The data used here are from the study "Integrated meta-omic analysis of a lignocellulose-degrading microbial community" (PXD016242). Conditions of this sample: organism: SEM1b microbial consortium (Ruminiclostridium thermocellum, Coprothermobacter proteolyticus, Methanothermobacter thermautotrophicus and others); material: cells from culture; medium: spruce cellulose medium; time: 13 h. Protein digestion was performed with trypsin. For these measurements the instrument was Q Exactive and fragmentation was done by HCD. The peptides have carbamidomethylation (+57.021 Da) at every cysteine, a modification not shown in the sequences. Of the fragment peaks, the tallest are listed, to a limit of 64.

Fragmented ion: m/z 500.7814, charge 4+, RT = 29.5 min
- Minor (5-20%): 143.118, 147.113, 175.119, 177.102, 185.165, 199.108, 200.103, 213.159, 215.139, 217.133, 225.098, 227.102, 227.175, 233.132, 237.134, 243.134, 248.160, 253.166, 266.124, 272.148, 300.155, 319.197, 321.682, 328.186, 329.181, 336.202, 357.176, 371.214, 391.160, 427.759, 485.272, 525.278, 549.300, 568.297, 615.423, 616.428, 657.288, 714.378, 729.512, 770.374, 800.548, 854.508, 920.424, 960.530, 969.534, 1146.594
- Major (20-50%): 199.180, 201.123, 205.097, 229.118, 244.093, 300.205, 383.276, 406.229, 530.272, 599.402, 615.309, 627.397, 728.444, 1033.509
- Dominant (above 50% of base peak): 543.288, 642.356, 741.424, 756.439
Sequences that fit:
* LIRPFEFGADIVVHSATK (0.99)
Mods: none
Cleavages seen: 15 of 17
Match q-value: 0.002
From protein: O-acetylhomoserine/O-acetylserine sulfhydrylase (Cthe_1842, A3DGI4)
Residues: 192-209
Annotated peaks: 756.439 b6 | 642.356 y6 | 741.424 y7 | 543.288 y5 | 406.229 y4 | 199.180 a2 | 201.123 internal-DI-CO | 244.093 internal-GAD | 627.397 b5 | 728.444 a6 | 383.276 b3 | 229.118 internal-DI | 599.402 a5 | 205.097 internal-FG | 530.272 internal-RPFE | 147.113 y1 | 549.300 y11 2+ | 185.165 internal-IV-CO | 357.176 internal-GADI | 227.175 b2 | 391.160 internal-FGAD | 854.508 y8 | 969.534 y9 | 319.197 y3 | 248.160 y2 | 485.272 y9 2+ | 525.278 y5-H2O | 427.759 y8 2+ | 225.098 internal-HS | 237.134 internal-VH | 371.214 y7 2+ | 321.682 y6 2+ | 213.159 internal-IV | 328.186 internal-DIV | 1146.594 b10 | 336.202 internal-VVH | 300.155 internal-ADI | 960.530 b8 | 177.102 internal-FG-CO | 272.148 y5 2+